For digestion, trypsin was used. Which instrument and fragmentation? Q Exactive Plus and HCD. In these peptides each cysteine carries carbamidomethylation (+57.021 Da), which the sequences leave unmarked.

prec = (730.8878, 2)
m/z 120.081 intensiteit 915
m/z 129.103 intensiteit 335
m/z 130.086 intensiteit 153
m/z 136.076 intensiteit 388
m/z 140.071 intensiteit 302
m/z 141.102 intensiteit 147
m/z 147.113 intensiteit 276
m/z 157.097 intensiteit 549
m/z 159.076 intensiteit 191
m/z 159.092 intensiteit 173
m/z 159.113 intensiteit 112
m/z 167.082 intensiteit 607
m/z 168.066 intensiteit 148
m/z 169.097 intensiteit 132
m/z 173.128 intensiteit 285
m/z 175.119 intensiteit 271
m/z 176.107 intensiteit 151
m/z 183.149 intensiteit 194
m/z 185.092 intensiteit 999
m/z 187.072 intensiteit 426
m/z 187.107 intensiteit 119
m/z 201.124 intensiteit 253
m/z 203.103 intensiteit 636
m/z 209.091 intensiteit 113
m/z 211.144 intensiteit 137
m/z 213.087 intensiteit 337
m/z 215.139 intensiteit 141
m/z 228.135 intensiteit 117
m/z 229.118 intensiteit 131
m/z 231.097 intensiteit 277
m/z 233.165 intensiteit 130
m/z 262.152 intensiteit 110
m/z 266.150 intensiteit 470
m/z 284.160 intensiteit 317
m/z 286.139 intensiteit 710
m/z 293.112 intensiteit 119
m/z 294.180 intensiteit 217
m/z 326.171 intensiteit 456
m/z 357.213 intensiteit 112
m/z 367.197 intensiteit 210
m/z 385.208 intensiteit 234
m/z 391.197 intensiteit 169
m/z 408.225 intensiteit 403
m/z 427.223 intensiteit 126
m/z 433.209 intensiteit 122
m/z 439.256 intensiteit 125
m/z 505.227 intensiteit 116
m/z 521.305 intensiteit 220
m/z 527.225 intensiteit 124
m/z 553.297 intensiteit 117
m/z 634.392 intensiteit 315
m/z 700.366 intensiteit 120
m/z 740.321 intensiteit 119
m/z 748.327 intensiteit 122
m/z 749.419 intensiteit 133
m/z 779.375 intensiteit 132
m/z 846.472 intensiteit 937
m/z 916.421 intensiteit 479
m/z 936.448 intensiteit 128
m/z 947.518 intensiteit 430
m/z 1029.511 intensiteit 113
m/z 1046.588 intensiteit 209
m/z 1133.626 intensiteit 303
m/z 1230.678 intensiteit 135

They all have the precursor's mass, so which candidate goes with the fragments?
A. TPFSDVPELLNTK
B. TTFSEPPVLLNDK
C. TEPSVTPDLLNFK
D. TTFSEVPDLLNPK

C, namely TEPSVTPDLLNFK. How many b and y ions does each candidate match? 2 for A, 2 for B, 12 for C and 2 for D.

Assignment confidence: near certain, 99%
Peak identities: 147.113 is y1, 294.180 is y2, 408.225 is y3, 521.305 is y4, 634.392 is y5, 749.419 is y6, 846.472 is y7, 947.518 is y8, 1046.588 is y9, 1133.626 is y10, 1230.678 is y11, 231.097 is b2, 129.103 is y1-H2O, 130.086 is y1-NH3, 391.197 is y3-NH3, 213.087 is b2-H2O, 203.103 is a2, 266.150 is PSV-H2O internal, 284.160 is PSV internal, 326.171 is PDL internal, 385.208 is PSVT internal, 439.256 is PDLL internal, 553.297 is PDLLN internal, 700.366 is PDLLNF internal, 120.081 is immonium F